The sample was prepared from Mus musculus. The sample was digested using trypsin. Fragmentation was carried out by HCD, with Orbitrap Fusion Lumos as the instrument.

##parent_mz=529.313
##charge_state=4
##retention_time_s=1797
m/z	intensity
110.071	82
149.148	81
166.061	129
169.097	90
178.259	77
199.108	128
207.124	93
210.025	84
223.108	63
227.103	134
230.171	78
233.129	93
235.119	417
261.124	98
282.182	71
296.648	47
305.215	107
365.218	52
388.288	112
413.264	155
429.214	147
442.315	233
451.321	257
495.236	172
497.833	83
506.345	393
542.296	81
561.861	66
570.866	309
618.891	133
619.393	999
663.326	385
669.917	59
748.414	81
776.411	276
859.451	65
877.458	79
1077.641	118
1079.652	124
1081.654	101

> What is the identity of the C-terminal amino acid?
The residue is lysine (K).

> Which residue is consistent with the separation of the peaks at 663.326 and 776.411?
The spacing comes out at 113.085. That corresponds to leucine or isoleucine (L/I), residue mass 113.084.

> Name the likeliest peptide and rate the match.
PHPYPALTPEQK[TMTpro]K[TMTpro], 99%

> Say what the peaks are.
- 110.071: imm(H)
- 169.097: internal-PA
- 199.108: internal-TP
- 207.124: a2
- 227.103: internal-PE
- 233.129: internal-PY-CO
- 235.119: b2
- 261.124: internal-PY
- 282.182: internal-PAL
- 296.648: b5^2
- 305.215: intact tag
- 413.264: y5^3
- 429.214: internal-PYPA
- 442.315: y2^2
- 451.321: y1
- 495.236: b4
- 497.833: y3-NH3^2
- 506.345: y3^2
- 542.296: internal-PYPAL
- 561.861: y4-H2O^2
- 570.866: y4^2
- 619.393: y5^2
- 663.326: b6
- 669.917: y6^2
- 748.414: a7
- 776.411: b7
- 859.451: b8-H2O
- 877.458: b8

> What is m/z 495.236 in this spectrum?
It is b4 at m/z 495.236: the first 4 residues (PHPY), charge 1+.

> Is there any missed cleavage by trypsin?
No cut occurred after K12, so the count is 1.